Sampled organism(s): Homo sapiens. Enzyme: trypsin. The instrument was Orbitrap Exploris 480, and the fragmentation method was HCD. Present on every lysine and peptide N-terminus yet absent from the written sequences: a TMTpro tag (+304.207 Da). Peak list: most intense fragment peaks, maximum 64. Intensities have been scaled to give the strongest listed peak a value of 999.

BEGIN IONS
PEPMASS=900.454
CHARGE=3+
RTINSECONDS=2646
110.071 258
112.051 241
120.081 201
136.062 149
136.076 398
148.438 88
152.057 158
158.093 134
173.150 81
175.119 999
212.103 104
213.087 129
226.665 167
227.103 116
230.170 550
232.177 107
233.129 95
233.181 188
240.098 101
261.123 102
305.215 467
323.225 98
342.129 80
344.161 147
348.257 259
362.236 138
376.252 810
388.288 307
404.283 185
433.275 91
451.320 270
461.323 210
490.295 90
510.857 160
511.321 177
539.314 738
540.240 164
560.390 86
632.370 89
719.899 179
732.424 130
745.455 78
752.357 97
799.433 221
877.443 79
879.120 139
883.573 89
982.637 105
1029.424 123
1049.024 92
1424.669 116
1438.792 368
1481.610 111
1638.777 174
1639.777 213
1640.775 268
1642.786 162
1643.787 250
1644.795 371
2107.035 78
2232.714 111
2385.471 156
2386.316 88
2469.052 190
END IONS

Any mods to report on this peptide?
Yes, it bears oxidation on M5.

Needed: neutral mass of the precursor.
M = (m/z − 1.00728) × 3 = 2698.340 Da.

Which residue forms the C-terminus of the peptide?
Arginine [R].

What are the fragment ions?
{"y1": 175.119, "b1": 376.252, "b2": 539.314, "tag ion": 305.215, "immonium Y": 136.076, "y9": 1438.792, "a1": 348.257, "b4": 799.433, "y9(2+)": 719.899, "a2": 511.321, "precursor-CH4SO(3+)": 879.120, "y1-NH3": 158.093, "y5": 982.637, "y4": 883.573, "int PED": 342.129, "y12(2+)": 877.443}

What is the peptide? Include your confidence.
AYPYM(+15.99)EGEPEDDVYLKR
Chance of being right: 99%

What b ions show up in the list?
b1, b2 and b4.

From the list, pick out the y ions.
y1, y4, y5, y9 and y12.

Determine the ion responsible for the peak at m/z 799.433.
What appears at m/z 799.433 is b4, namely the first 4 residues (AYPY), charge 1+.